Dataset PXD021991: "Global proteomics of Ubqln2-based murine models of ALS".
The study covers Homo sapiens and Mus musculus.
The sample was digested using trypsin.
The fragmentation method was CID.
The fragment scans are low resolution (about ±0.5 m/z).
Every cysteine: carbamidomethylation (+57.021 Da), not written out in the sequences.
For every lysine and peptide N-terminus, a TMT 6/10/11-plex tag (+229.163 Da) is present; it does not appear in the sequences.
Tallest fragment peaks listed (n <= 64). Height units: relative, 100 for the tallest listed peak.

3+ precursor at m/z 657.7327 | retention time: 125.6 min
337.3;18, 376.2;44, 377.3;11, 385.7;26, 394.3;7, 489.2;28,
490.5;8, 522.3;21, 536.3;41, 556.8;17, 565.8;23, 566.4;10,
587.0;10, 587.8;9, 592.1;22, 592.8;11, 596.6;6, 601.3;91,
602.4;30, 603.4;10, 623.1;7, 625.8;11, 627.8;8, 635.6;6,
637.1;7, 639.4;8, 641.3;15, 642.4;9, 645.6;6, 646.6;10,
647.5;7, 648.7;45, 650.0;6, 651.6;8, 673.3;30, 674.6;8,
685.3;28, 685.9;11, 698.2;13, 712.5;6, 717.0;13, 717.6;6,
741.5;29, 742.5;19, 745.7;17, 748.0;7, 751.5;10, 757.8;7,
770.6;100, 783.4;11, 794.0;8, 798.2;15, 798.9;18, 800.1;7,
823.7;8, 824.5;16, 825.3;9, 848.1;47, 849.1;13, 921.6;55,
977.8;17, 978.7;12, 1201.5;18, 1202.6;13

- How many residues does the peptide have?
  The peptide has 14 residues.

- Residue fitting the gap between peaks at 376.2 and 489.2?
  Difference 113.0, in line with leucine or isoleucine (L/I) (residue mass 113.1).

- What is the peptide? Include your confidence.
  RPQSMLTSAPALLK - near certain, 99%

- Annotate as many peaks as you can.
  337.3  y4^2
376.2  y1
377.3  y1 isotope
385.7  y5^2
489.2  y2
522.3  b7^2
556.8  b8-H2O^2
565.8  b8^2
601.3  b9^2
637.1  y10^2
650.0  b10^2
651.6  precursor-H2O^3
673.3  y4
685.3  b11^2
698.2  b4
770.6  y5
798.2  b13^2
824.5  y6-NH3
1201.5  b9
1202.6  b9 isotope

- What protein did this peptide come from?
  Connector enhancer of kinase suppressor of ras 2 (CNKSR2, Q8WXI2, Homo sapiens), residues 296 to 309; number of other genes with the same peptide: 1.

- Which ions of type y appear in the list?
  y1, y2, y4, y5 and y10.

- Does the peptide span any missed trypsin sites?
  Missed cleavages: none.